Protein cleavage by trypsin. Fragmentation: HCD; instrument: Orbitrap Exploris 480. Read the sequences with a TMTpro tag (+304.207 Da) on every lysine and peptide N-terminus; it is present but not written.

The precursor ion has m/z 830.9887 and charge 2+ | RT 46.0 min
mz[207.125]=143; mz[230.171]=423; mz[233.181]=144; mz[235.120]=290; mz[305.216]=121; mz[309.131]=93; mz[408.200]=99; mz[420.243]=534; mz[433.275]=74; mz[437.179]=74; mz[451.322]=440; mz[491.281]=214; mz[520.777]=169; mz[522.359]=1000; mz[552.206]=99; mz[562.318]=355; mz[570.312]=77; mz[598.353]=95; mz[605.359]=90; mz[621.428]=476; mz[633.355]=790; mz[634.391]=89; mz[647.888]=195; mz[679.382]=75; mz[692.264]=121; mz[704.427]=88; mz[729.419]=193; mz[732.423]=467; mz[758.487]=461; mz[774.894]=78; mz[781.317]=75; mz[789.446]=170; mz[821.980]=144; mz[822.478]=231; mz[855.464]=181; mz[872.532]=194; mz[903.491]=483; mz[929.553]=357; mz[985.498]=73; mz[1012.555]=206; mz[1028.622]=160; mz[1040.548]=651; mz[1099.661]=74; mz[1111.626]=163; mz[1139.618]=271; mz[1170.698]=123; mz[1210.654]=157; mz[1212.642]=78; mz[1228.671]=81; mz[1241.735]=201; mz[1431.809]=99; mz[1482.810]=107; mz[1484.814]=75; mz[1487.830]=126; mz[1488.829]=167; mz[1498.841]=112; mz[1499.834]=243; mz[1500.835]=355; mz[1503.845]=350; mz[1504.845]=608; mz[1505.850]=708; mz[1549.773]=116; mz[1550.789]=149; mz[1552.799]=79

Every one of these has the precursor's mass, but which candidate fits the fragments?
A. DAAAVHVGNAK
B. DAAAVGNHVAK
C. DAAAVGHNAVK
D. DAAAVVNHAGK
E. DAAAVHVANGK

B; DAAAVGNHVAK. The b and y ion matches total 15 for A, 22 for B, 17 for C, 12 for D and 12 for E.

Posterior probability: 0.99
Peak identities:
305.216	intact tag
309.131	internal GNH
408.200	internal VGNH
420.243	b1
451.322	y1
491.281	b2
520.777	b8^2
522.359	y2
562.318	b3
570.312	b9^2
605.359	a4
621.428	y3
633.355	b4
704.427	a5
732.423	b5
758.487	y4
789.446	b6
821.980	parent-H2O^2
822.478	parent-NH3^2
872.532	y5
903.491	b7
929.553	y6
1012.555	a8
1028.622	y7
1040.548	b8
1099.661	y8
1111.626	a9
1139.618	b9
1170.698	y9
1210.654	b10
1241.735	y10